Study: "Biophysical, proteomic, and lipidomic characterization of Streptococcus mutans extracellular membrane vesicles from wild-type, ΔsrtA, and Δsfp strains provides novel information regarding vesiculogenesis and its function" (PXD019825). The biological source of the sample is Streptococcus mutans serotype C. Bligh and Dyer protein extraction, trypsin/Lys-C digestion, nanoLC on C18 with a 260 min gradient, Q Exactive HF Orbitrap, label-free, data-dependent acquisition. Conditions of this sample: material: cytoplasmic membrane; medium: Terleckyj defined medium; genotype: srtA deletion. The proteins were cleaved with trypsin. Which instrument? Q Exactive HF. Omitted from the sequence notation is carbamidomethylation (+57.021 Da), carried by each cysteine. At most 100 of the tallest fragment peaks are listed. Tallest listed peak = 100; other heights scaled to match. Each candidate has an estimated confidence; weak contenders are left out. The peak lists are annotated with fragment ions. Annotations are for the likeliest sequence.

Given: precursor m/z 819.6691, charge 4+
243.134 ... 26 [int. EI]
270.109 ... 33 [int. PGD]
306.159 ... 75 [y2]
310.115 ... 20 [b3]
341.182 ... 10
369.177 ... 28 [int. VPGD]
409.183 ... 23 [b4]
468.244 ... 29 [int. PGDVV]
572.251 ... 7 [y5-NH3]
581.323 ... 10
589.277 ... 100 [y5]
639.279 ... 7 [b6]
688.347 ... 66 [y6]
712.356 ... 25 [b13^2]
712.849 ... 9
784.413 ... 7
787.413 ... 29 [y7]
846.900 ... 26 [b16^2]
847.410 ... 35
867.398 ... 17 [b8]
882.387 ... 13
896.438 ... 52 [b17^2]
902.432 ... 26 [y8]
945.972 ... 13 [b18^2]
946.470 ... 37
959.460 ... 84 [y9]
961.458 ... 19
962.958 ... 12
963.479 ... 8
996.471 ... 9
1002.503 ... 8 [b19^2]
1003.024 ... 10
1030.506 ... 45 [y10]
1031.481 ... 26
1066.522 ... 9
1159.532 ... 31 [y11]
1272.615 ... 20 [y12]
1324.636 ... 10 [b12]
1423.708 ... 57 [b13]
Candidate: DGHVTEIDSKELVPGDVVLLEAGDVVPADMR
Confidence in the match: almost certain, 99%
Other possibilities: n/a
Mods: none; Precursor error: +2.5 ppm; Share of listed intensity explained: 80%; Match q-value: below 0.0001; Protein match: P-type Ca(2+) transporter (IGS65_004415, A0AAX1K4V7); Protein positions: 130-160; Observed mass: 3274.647 Da; Residues whose order the peaks leave open: D1-H3, T5-E6, I7-D8, S9-L12, P14-D16, P27-D29, M30-R31